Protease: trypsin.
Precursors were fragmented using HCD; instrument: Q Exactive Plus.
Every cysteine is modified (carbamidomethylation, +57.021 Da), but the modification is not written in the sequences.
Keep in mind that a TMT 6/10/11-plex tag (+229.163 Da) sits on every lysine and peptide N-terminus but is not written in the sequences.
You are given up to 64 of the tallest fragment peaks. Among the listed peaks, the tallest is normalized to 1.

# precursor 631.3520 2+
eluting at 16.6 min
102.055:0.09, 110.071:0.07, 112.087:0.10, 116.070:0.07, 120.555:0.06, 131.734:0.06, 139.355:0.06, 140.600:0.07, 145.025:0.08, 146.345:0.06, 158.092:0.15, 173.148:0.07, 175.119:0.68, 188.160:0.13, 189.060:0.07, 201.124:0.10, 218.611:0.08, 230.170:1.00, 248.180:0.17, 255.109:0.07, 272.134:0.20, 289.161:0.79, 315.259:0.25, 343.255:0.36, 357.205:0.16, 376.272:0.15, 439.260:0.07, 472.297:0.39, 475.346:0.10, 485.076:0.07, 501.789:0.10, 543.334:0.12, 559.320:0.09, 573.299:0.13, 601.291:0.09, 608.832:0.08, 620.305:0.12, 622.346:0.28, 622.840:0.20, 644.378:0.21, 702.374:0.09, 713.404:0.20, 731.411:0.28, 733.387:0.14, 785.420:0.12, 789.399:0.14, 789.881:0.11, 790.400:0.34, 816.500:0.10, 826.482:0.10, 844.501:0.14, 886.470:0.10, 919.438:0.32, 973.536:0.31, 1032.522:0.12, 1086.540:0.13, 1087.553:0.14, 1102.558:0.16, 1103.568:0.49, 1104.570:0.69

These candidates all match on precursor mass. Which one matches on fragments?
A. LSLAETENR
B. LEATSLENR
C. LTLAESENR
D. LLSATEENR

B, peptide LEATSLENR. Counting the matched b and y ions gives 6 for A, 11 for B, 6 for C and 6 for D.

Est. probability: 0.99
Matched peaks:
- 175.12: y1
- 289.16: y2
- 790.40: y7
- 919.44: y8
- 343.26: b1
- 472.30: b2
- 543.33: b3
- 644.38: b4
- 731.41: b5
- 844.50: b6
- 973.54: b7
- 158.09: y1-NH3
- 272.13: y2-NH3
- 601.29: y5-NH3
- 713.40: b5-H2O
- 826.48: b6-H2O
- 315.26: a1
- 816.50: a6
- 622.35: parent-H2O²⁺
- 622.84: parent-NH3²⁺
- 201.12: internal-SL
- 102.06: immonium E
- 112.09: immonium R-NH3
- 230.17: tag ion